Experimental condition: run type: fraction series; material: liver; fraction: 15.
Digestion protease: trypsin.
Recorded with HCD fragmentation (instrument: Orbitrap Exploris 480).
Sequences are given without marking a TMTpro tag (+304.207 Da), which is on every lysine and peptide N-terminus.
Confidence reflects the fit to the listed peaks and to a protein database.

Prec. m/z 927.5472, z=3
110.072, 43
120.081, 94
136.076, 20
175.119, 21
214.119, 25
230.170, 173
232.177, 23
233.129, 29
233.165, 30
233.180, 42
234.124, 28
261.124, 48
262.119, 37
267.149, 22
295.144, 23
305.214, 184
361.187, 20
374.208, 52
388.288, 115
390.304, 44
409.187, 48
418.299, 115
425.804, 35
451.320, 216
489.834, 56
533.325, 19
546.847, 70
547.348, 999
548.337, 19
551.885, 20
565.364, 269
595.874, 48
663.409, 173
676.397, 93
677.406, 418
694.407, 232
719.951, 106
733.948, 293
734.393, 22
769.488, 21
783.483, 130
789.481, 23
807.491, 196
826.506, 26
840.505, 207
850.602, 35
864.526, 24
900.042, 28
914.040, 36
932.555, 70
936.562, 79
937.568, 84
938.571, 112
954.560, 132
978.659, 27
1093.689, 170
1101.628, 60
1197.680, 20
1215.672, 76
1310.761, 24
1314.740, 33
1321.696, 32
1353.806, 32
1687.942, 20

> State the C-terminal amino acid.
It is lysine (K).

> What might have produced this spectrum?
LKQDPYLVNFFLENK
Assignment confidence: high

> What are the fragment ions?
immonium F	120.081
immonium Y	136.076
int. VN	214.119
int. PY-CO	233.129
int. NF-CO	234.124
int. PY	261.124
int. NF	262.119
int. FF-CO	267.149
int. FF	295.144
whole tag	305.214
int. VNF	361.187
int. PYL	374.208
a1	390.304
int. NFF	409.187
b1	418.299
b2^2+	425.804
y1	451.320
b3^2+	489.834
b4^2+	547.348
y2-NH3	548.337
y2	565.364
b5^2+	595.874
y3-H2O	676.397
b6^2+	677.406
y3	694.407
b7^2+	733.948
int. PYLVNF	734.393
b8^2+	783.483
y4-H2O	789.481
y4	807.491
b9^2+	840.505
b2	850.602
b10^2+	914.040
y5	954.560
b3	978.659
b4	1093.689
y6	1101.628
y7	1215.672
y8	1314.740
b6	1353.806
y11	1687.942

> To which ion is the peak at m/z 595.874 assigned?
You are looking at b5^2+ at m/z 595.874, which corresponds to the first 5 residues (LKQDP), charge 2+.

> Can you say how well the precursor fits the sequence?
theoretical_mz=927.5438; error=+3.7 ppm.